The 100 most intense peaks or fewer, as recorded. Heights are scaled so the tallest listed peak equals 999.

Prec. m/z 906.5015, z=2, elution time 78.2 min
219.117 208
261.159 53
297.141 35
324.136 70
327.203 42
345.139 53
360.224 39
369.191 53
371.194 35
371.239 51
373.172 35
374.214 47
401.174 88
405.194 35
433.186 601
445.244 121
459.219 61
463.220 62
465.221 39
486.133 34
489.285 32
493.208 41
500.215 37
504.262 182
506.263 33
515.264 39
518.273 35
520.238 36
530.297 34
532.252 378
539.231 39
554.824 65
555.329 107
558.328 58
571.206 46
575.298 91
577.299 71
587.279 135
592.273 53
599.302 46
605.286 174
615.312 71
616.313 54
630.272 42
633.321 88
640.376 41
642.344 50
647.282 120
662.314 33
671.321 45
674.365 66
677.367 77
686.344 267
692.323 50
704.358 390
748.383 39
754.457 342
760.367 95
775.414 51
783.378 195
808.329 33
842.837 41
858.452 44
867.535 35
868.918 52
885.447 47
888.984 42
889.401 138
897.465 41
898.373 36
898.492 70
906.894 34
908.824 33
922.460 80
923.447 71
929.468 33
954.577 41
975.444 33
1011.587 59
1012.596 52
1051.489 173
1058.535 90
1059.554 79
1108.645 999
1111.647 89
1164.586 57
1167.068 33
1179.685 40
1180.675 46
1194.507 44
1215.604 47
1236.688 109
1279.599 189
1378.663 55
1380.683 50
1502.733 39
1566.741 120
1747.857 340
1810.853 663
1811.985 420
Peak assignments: 1108.645 (y12) | 1811.985 (prec) | 704.358 (b7) | 754.457 (y8) | 686.344 (b7-H2O) | 445.244 (y5) | 1236.688 (y14) | 1058.535 (b11) | 633.321 (b6) | 615.312 (b6-H2O) | 674.365 (y15-H2O²⁺) | 554.824 (y12²⁺) | 463.220 (FVSE internal) | 1011.587 (y11) | 558.328 (y6) | 616.313 (b6-H2O iso1) | 345.139 (SEGA internal) | 261.159 (b2) | 1012.596 (y11 iso1) | 374.214 (y4) | 858.452 (b9) | 327.203 (LAAA internal) | 954.577 (y10) | 640.376 (y7-NH3) | 1179.685 (y13) | 360.224 (b3) | 373.172 (VSEG internal) | 867.535 (y9)
Hits:
#1 LFVSEGAPGSLPVLAAAGR | 99%
Elemental formula: C82H134N22O24
Calculated mass: 1810.9941 Da
Matched intensity: 37%
Bond coverage: 12 of 18
Source protein: Methionine--tRNA ligase, cytoplasmic (MARS1, Q2T9L8)
Position in protein: 3-21
Species: Bos taurus
Observed mass: 1810.988 Da
Stretches of unproven order: L1-F2, S4-E5, P12-V13, A16-R19
Further peaks fit a co-eluting peptide: M(ox)VWVDLEM(ox)TGLDIEK [z=2] - 433.186 (b3) | 504.262 (y4) | 532.252 (b4) | 647.282 (b5) | 760.367 (b6) | 775.414 (y7) | 1051.489 (y9) | 1194.507 (b10) | 1279.599 (y11) | 1378.663 (y12)

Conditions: Species sampled: Bos taurus. Enzyme: trypsin. Instrument used: timsTOF.